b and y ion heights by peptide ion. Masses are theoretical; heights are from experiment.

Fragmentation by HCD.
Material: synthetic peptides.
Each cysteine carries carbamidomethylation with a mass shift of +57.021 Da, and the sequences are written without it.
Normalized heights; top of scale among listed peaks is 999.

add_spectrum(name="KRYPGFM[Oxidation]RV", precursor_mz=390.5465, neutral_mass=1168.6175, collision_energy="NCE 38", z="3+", Mz=np.array([118.086,224.637,274.187,285.203,301.674,421.223,448.267,568.291,602.341,625.313,722.365]), int=np.array([133,67,599,999,133,799,400,466,599,533,266]), annotation=["y1","b3^2","y2","b2","b5^2","y3","b3","y4","b5","y5","y6"])

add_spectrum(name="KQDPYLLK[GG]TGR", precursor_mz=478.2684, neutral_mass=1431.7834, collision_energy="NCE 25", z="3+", Mz=np.array([175.119,232.140,257.161,288.167,316.656,333.188,344.709,372.188,373.198,401.251,429.740,469.241,531.309,550.809,575.326,588.822,601.332,632.304,652.852,688.410,745.388,801.494,858.472,964.557]), int=np.array([30,120,10,180,30,699,430,260,90,150,30,160,340,90,999,30,10,809,20,819,719,200,210,10]), annotation=["y1","y2","b2","y4^2","b5^2","y3","y5^2","b3","b6^2","y6^2","b7^2","b4","y8^2","b8^2","y4","y9^2","b9^2","b5","y10^2","y5","b6","y6","b7","y7"])

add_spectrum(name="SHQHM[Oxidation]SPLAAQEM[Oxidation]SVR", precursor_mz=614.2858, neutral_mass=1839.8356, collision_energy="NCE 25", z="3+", Mz=np.array([175.119,225.098,319.129,361.219,362.645,383.182,411.172,418.700,454.219,467.714,490.216,503.232,508.255,538.751,559.287,602.780,637.297,667.301,724.283,740.819,744.850,765.356,808.880,836.393,907.430,934.420,1005.457,1020.514,1076.494,1117.567]), int=np.array([55,111,55,83,222,111,139,166,250,833,28,999,166,583,250,250,416,166,166,55,28,416,55,527,500,111,139,55,83,55]), annotation=["y1","b2","b5^2","y3","b6^2","y6^2","b7^2","y7^2","y8^2","b8^2","b4","b9^2","y4","b10^2","y10^2","b11^2","y5","b12^2","b6","b13^2","y13^2","y6","y14^2","y7","y8","b8","b9","y9","b10","y10"])

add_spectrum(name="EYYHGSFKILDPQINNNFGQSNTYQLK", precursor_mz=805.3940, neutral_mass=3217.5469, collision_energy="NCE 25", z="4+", Mz=np.array([147.113,260.197,293.113,388.255,427.224,491.254,519.764,551.319,563.272,619.814,640.648,652.366,677.327,678.662,707.341,725.854,727.685,746.692,764.363,766.409,789.883,818.389,846.425,853.441,856.403,890.086,903.446,933.461,944.440,960.468,981.500,1012.452,1017.489,1038.521,1091.024,1119.534,1125.536,1183.564,1185.590,1238.620,1299.633,1353.647]), int=np.array([125,150,37,112,50,50,50,137,62,125,75,125,362,250,87,37,325,50,25,275,412,87,412,724,25,50,237,75,25,225,200,50,549,999,112,87,37,37,150,50,25,175]), annotation=["y1","y2","b2","y3","y7^2","y8^2","y9^2","y4","b9^2","b10^2","b16^3","y5","b11^2","b17^3","y12^2","b12^2","b18^3","b19^3","y13^2","y6","b13^2","b21^3","b14^2","y7","b22^3","b23^3","b15^2","y16^2","b24^3","b16^2","y8","b8","b17^2","y9","b18^2","b19^2","b9","b20^2","y10","b10","y11","b11"])

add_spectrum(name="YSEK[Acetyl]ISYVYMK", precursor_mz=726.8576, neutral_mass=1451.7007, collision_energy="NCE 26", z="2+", Mz=np.array([147.113,251.103,278.153,380.145,441.217,537.289,540.285,550.251,601.810,645.326,663.335,703.348,750.367,790.380,903.464,913.430,1012.499,1073.570,1175.562,1202.613,1289.645]), int=np.array([90,140,140,40,290,110,120,280,160,190,100,170,20,999,719,20,60,360,20,270,180]), annotation=["y1","b2","y2","b3","y3","y8^2","y4","b4","y9^2","y10^2","b5","y5","b6","y6","y7","b7","b8","y8","b9","y9","y10"])

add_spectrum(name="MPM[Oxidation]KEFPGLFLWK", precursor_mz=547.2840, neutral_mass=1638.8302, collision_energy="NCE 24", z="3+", Mz=np.array([147.113,229.101,333.192,353.718,390.675,430.755,439.201,446.276,467.712,524.254,593.345,632.858,633.273,654.330,706.376,706.429,754.902,763.450,780.342,860.503,1007.571,1264.709,1307.653]), int=np.array([61,15,61,30,106,500,45,61,15,76,151,30,30,30,121,15,999,136,136,212,15,15,15]), annotation=["y1","b2","y2","y5^2","b6^2","y7^2","b7^2","y3","b8^2","b9^2","y4","y10^2","b5","b11^2","y11^2","y5","y12^2","y6","b6","y7","y8","y10","b11"])

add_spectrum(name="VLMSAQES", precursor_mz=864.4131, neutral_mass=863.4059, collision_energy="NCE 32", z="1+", Mz=np.array([106.050,213.160,235.092,344.200,363.151,431.232,434.188,502.269,630.328,652.261,759.371]), int=np.array([160,999,70,220,290,190,60,140,100,100,100]), annotation=["y1","b2","y2","b3","y3","b4","y4","b5","b6","y6","b7"])

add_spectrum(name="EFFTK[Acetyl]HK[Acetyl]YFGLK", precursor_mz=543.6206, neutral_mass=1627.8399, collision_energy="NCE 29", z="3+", Mz=np.array([147.113,260.197,277.118,317.218,399.231,464.287,467.761,552.814,603.338,627.350,676.872,750.406,797.456,934.515,1104.620]), int=np.array([80,30,40,70,20,80,180,380,999,80,829,60,100,140,20]), annotation=["y1","y2","b2","y3","y6^2","y4","y7^2","y8^2","y9^2","y5","y10^2","y11^2","y6","y7","y8"])

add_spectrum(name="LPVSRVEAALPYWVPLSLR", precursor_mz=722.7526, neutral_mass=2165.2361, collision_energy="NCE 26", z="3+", Mz=np.array([175.119,211.144,293.190,310.213,342.724,375.235,426.751,462.269,488.319,518.811,553.346,565.821,567.338,585.372,622.364,648.869,684.440,741.909,781.457,791.443,852.494,870.520,923.531,978.557,1027.083,1033.583,1036.615,1130.636,1296.731,1482.810,1581.879]), int=np.array([30,40,150,10,20,20,30,350,30,160,20,779,100,939,70,80,300,130,20,50,30,480,519,20,20,190,999,659,130,20,40]), annotation=["y1","b2","y5^2","b3","y6^2","y3","b8^2","b9^2","y4","b10^2","b5","y9^2","b11^2","y5","y10^2","b12^2","y6","b13^2","b7","b14^2","b8","y7","b9","y17^2","y18^2","y8","b10","y9","b12","b13","b14"])

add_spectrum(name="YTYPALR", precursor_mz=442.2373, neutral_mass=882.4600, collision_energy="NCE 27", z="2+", Mz=np.array([175.119,228.650,265.118,288.203,310.182,359.240,456.293,619.356,720.404]), int=np.array([50,150,240,10,150,60,999,769,290]), annotation=["y1","y4^2","b2","y2","y5^2","y3","y4","y5","y6"])

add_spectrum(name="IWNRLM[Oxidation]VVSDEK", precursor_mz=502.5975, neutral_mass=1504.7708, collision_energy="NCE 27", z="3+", Mz=np.array([147.113,276.155,285.661,300.171,391.182,415.721,465.255,478.214,514.789,546.790,570.315,577.283,603.811,676.351,696.851,830.434,929.503,936.471]), int=np.array([70,180,10,90,20,40,30,70,10,20,20,50,829,40,999,30,20,10]), annotation=["y1","y2","b4^2","b2","y3","b6^2","b7^2","y4","b8^2","y9^2","b4","y5","y10^2","y6","y11^2","b6","b7","y8"])

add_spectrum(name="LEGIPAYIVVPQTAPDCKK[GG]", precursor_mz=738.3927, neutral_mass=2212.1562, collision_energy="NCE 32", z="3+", Mz=np.array([243.134,261.156,300.155,381.184,389.251,413.239,416.703,549.281,579.782,581.329,629.316,664.308,744.393,761.361,832.398,857.477,900.969,933.446,956.545,1055.614,1061.504,1158.557,1257.626,1356.694]), int=np.array([450,90,809,140,100,110,20,260,210,30,30,70,240,999,190,110,20,250,80,40,30,979,130,60]), annotation=["b2","y1","b3","y5^2","y2","b4","y6^2","y3","y9^2","b6","y10^2","y4","b7","y5","y6","b8","y15^2","y7","b9","b10","y8","y9","y10","y11"])

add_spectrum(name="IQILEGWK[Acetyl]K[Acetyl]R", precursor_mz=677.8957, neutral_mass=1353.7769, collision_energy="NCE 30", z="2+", Mz=np.array([175.119,242.150,345.224,355.234,444.240,468.318,500.782,515.330,557.324,597.361,621.354,701.409,758.431,840.461,887.473,1000.557,1113.641,1241.700]), int=np.array([60,999,80,380,20,60,30,130,30,30,20,100,609,10,629,729,789,20]), annotation=["y1","b2","y2","b3","y6^2","b4","y7^2","y3","y8^2","b5","y9^2","y4","y5","b7","y6","y7","y8","y9"])

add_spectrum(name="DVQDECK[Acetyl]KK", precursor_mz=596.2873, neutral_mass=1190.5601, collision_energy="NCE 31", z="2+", Mz=np.array([147.113,215.103,445.313,489.240,538.774,605.344,734.387,849.413,977.472]), int=np.array([290,280,190,809,270,280,230,969,999]), annotation=["y1","b2","y3","y7^2","y8^2","y4","y5","y6","y7"])